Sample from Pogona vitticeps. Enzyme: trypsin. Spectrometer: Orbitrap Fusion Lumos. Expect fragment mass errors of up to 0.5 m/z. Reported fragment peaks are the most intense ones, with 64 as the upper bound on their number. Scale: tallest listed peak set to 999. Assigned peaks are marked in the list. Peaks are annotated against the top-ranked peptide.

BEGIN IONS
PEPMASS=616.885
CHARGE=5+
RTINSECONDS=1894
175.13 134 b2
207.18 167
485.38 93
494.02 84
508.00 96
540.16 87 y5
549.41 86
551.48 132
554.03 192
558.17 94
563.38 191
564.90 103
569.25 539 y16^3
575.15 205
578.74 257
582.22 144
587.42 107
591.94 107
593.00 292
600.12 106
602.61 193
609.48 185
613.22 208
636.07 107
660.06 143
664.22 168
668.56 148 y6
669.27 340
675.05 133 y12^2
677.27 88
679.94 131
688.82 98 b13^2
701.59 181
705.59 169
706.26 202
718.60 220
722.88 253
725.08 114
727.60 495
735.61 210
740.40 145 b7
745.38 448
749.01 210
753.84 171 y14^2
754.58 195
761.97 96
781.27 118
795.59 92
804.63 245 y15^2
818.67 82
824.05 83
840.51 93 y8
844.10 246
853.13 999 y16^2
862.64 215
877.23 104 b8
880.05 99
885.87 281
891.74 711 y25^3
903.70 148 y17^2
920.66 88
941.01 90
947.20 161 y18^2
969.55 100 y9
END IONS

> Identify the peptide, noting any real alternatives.
SSSFSDEHSSHSTPTGTLEHEGDKGKHAK, 99%

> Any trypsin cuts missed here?
2 missed: after K24 and K26.

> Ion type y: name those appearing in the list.
y5, y6, y8, y9, y12, y14, y15, y16, y17, y18 and y25.

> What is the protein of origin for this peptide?
Neuroblast differentiation-associated protein AHNAK (AHNAK, A0ABM5F573), residues 5518 to 5546.